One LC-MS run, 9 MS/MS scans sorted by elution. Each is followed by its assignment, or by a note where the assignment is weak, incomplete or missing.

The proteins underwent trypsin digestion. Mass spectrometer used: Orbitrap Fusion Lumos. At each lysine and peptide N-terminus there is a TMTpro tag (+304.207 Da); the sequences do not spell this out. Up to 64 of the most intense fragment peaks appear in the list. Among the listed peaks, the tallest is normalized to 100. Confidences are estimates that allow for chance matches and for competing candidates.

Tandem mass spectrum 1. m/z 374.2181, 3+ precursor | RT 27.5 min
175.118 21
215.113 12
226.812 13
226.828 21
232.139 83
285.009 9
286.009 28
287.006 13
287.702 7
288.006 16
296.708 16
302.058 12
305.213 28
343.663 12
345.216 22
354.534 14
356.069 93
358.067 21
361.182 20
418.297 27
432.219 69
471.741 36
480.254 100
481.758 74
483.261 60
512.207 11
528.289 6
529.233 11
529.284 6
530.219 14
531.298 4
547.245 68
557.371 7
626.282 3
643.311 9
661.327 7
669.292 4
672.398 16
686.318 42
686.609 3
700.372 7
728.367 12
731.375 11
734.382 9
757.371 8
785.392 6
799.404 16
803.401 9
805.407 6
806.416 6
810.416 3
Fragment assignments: [(175.118, "y1 +R"), (232.139, "y2 +G"), (361.182, "y3 +E"), (432.219, "y4 +A"), (547.245, "y5 +D"), (418.297, "b1 +I"), (287.702, "b2++ +R"), (345.216, "b3++ +D"), (215.113, "y2-NH3"), (529.233, "y5-H2O"), (530.219, "y5-NH3"), (686.318, "y6-NH3"), (343.663, "y6-NH3++"), (557.371, "b2-NH3"), (672.398, "b3-NH3"), (305.213, "tag ion")]
Peptide matches: {"IRDAEGR": "very strong"}
Molecular formula: C40[13C]7H82N14[15N]2O15 | Calculated mass: 1119.6321 Da | Observed mass: 1119.632 Da

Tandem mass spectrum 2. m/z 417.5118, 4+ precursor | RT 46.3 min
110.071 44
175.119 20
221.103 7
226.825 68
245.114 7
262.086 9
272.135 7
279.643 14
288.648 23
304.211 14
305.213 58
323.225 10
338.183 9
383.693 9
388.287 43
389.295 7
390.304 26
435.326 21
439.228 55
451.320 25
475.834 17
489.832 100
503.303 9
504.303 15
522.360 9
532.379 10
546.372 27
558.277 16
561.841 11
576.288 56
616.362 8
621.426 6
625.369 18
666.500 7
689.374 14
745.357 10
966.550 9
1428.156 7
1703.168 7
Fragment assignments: [(175.119, "y1 +R"), (338.183, "y2 +Y"), (439.228, "y3 +T"), (576.288, "y4 +H"), (288.648, "y4++"), (689.374, "y5 +L"), (625.369, "y7++ +QK"), (489.832, "b3++ +IQK"), (546.372, "b4++ +L"), (558.277, "y4-H2O"), (279.643, "y4-H2O++"), (616.362, "y7-H2O++"), (390.304, "a1"), (110.071, "imm. H"), (305.213, "tag ion")]
Peptide matches: {"IQKLHTYR": "very strong"}
Molecular formula: C64[13C]14H129N17[15N]4O18 | Calculated mass: 1666.0176 Da | Observed mass: 1666.018 Da

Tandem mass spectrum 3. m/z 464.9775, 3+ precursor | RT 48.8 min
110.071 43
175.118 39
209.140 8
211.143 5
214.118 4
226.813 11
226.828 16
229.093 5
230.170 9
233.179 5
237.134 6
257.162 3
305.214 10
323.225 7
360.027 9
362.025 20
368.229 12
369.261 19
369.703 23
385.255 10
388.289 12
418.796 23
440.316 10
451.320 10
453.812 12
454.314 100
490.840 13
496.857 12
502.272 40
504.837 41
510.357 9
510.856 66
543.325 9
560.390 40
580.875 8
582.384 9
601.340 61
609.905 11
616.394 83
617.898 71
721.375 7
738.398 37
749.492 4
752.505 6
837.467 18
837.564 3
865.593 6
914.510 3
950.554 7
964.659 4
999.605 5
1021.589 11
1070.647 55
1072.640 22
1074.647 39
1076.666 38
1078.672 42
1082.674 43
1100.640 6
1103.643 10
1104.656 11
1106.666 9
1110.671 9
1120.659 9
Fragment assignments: [(175.118, "y1 +R"), (385.255, "y3 +PL"), (543.325, "y5 +GT"), (369.261, "b1++ +K"), (454.314, "b3++ +IG"), (504.837, "b4++ +T"), (609.905, "b6++ +PL"), (368.229, "y3-NH3"), (305.214, "tag ion")]
Peptide matches: {"KIGTPLR": "weak"}
Observed mass: 1391.911 Da
Likely also present: KVAIVHVNNVR, 4+, precursor 465.05. Ions: y4 502.272, y5 601.340, y6 738.398, y7 837.467, y8 950.554, y9 1021.589, y10 1120.659

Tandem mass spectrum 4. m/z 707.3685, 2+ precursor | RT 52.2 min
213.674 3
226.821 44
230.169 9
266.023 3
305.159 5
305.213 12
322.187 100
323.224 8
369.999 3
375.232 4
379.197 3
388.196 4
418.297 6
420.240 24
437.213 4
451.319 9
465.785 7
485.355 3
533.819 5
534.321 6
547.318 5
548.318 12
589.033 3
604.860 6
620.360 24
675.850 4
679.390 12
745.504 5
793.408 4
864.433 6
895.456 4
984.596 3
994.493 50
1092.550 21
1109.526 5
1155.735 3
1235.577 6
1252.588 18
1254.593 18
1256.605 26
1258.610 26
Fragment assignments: [(322.187, "y2 +FR"), (437.213, "y3 +D"), (994.493, "y9"), (420.240, "b1 +D"), (793.408, "b5"), (864.433, "b6 +A"), (1092.550, "b8 +ID"), (305.159, "y2-NH3"), (305.213, "tag ion")]
Peptide matches: {"DGNTTAIDFR": "moderate"}
Observed mass: 1412.722 Da

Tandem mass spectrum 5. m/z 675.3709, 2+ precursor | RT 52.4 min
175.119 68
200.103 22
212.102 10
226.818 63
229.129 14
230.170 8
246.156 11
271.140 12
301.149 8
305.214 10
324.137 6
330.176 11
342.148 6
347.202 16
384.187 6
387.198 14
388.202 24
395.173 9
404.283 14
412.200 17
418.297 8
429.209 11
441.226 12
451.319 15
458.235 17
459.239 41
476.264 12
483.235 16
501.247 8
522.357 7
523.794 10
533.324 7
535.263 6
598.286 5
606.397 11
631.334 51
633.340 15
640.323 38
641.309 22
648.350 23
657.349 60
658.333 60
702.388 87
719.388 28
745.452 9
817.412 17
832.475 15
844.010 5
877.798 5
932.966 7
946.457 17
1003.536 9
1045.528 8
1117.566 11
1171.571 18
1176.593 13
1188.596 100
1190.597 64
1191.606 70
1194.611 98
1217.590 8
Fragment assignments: [(175.119, "y1 +R"), (246.156, "y2 +A"), (347.202, "y3 +T"), (817.412, "y7"), (418.297, "b1 +L"), (533.324, "b2 +D"), (1003.536, "b6"), (229.129, "y2-NH3"), (330.176, "y3-NH3"), (305.214, "tag ion")]
Peptide matches: {"LDELNNTAR": "moderate"}
Observed mass: 1348.727 Da

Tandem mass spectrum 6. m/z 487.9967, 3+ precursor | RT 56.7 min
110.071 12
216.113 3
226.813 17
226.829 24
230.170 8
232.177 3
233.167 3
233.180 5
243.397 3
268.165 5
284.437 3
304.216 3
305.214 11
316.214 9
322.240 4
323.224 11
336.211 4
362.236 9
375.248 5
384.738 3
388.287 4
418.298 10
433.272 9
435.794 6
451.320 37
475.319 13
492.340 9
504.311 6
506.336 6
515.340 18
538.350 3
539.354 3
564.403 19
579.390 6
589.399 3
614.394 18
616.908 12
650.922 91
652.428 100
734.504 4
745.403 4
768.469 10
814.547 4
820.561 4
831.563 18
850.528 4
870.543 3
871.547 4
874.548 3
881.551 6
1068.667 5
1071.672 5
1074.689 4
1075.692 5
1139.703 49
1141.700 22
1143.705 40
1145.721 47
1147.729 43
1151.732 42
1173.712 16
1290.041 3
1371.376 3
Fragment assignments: [(451.320, "y1 +K"), (564.403, "y2 +L"), (734.504, "y4 +GL"), (831.563, "y5 +P"), (362.236, "b1 +G"), (475.319, "b2 +L"), (316.214, "b3++ +R"), (506.336, "b7++"), (614.394, "b3-NH3"), (768.469, "b5-NH3"), (384.738, "b5-NH3++"), (881.551, "b6-NH3"), (305.214, "tag ion")]
Peptide matches: {"GLRPGLLK": "strong"}
Molecular formula: C55[13C]14H122N14[15N]4O15 | Calculated mass: 1460.9688 Da | Observed mass: 1460.968 Da

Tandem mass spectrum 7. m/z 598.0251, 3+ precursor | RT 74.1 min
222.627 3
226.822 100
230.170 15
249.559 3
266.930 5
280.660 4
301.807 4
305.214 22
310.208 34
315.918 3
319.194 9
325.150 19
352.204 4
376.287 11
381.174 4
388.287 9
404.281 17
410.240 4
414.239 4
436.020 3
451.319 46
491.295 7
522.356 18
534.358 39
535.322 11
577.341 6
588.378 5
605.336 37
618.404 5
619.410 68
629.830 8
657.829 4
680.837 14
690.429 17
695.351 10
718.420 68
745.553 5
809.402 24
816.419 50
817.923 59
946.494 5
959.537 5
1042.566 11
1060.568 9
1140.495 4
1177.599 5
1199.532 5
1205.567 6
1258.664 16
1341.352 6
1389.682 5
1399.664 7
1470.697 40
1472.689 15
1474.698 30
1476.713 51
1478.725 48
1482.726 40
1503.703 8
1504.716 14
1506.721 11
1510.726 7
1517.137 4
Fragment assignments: [(451.319, "y1 +K"), (522.356, "y2 +A"), (619.410, "y3 +P"), (310.208, "y3++"), (491.295, "b1 +W"), (605.336, "b2 +N"), (718.420, "b3 +I"), (1060.568, "b7"), (1042.566, "b7-H2O"), (577.341, "a2"), (690.429, "a3"), (305.214, "tag ion")]
Peptide matches: {"WNIPSGTIPAK": "very strong"}
Molecular formula: C71[13C]14H136N16[15N]4O21 | Calculated mass: 1791.0540 Da | Observed mass: 1791.053 Da

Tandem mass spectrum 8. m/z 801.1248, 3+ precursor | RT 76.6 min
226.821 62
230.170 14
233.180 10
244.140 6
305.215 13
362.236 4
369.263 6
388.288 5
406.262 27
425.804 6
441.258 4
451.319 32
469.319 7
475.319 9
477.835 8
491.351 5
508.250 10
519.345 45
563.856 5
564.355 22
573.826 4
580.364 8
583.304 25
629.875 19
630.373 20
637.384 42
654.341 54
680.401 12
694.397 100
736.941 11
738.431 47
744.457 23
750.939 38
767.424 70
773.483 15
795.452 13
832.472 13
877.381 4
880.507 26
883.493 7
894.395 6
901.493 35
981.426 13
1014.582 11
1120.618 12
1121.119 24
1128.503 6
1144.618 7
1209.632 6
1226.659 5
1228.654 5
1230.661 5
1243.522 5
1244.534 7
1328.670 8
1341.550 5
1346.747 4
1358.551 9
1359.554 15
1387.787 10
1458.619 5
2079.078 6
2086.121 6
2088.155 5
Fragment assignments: [(451.319, "y1 +K"), (738.431, "y4 +AES"), (901.493, "y5 +Y"), (1014.582, "y6 +L"), (362.236, "b1 +G"), (1387.787, "b7"), (694.397, "b7++"), (750.939, "b8++ +L"), (832.472, "b9++ +Y"), (795.452, "prec-NH3+++"), (305.215, "tag ion")]
Peptide matches: {"GM[+15.9949]EFKAVLYAESK": "very weak", "GM[+15.9949]EFKAVLAYESK": "very weak"}
Two adjacent residues could be the other way round.
Observed mass: 2400.353 Da

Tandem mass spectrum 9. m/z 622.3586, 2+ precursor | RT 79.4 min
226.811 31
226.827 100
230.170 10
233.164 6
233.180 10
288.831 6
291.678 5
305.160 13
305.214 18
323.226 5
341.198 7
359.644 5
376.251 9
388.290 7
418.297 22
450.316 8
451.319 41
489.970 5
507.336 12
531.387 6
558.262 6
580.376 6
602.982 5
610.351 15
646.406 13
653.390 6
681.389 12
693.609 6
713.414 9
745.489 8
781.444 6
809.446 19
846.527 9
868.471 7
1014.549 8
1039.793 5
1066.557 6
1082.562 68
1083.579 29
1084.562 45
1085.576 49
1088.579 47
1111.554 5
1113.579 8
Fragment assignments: [(868.471, "y7"), (376.251, "b1 +A"), (610.351, "b3 +SF"), (681.389, "b4 +A"), (809.446, "b5 +Q"), (305.160, "y2-NH3"), (653.390, "a4"), (305.214, "tag ion")]
Peptide matches: {"ASFAQLFR": "strong"}
Molecular formula: C52[13C]7H91N13[15N]2O14 | Calculated mass: 1242.7045 Da | Observed mass: 1242.703 Da